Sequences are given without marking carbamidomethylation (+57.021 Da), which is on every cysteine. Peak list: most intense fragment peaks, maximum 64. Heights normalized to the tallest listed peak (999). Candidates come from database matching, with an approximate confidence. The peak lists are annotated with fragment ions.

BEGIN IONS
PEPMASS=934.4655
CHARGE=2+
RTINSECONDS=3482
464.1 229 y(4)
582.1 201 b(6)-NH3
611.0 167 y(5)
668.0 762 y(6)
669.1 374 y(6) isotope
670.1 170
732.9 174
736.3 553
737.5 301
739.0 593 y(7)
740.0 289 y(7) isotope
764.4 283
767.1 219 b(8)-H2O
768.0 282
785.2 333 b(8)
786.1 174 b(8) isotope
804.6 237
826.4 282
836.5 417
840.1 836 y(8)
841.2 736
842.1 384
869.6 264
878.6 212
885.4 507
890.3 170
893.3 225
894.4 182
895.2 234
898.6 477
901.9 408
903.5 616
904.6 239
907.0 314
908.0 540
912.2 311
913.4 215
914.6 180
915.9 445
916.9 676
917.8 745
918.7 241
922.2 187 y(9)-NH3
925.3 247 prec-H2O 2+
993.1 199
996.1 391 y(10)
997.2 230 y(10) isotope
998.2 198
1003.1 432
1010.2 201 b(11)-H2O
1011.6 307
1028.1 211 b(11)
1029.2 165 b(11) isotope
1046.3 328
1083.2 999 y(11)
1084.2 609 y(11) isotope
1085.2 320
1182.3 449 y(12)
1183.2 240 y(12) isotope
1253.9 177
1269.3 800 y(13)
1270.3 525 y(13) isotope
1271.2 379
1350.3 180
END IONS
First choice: VSGQNLSVSGVTAGFGEMK - confident
Mods: none
Molecular formula: C79H130N22O28S
Precursor mass error: +1.0 ppm
Share of listed intensity explained: 41%

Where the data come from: Protease: trypsin. Fragmented using CID. Fragments were measured at unit resolution, so match them within 0.5 m/z.